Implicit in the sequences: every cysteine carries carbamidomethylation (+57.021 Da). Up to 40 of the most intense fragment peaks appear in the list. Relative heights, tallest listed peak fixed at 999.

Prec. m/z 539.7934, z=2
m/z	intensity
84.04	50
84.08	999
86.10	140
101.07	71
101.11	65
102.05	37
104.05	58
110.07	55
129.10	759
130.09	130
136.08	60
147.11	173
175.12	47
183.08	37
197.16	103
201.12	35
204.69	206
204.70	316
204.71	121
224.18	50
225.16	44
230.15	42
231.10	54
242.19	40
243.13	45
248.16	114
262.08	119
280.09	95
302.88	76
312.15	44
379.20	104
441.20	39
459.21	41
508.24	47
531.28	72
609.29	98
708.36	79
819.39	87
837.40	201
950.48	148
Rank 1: KLEVTEMTK (0.99)
Modifications: none | Elemental formula: C46H83N11O16S | Calculated mass: 1077.5740 Da | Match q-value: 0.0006 | Source protein: Titin (Ttn, A2ASS6) | Precursor neutral mass: 1077.572 Da | Order not fixed by the main ion series: none
Annotation:
84.04	50	Imm-E-H2O
84.08	999	Imm-K-NH3
86.10	140	Imm-L/I
101.07	71	unknown
101.11	65	a1
102.05	37	Imm-E
104.05	58	Imm-M
110.07	55	unknown
129.10	759	y1-H2O
130.09	130	y1-NH3
136.08	60	unknown
147.11	173	y1
175.12	47	unknown
183.08	37	unknown
197.16	103	unknown
201.12	35	unknown
204.69	206	unknown
204.70	316	unknown
204.71	121	unknown
224.18	50	b2-H2O
225.16	44	b2-NH3
230.15	42	y2-H2O
231.10	54	unknown
242.19	40	b2
243.13	45	unknown
248.16	114	y2
262.08	119	unknown
280.09	95	unknown
302.88	76	unknown
312.15	44	unknown
379.20	104	y3
441.20	39	unknown
459.21	41	EVTE internal
508.24	47	y4
531.28	72	prec-NH3++
609.29	98	y5
708.36	79	y6
819.39	87	y7-H2O
837.40	201	y7
950.48	148	y8

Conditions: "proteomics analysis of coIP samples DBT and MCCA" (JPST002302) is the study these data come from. The sample material stems from Mus musculus. Conditions of this sample: genotype: wild type; treatment: IgG control pull-down. Digestion enzyme: trypsin. Mass spectrometer Q Exactive, fragmentation HCD.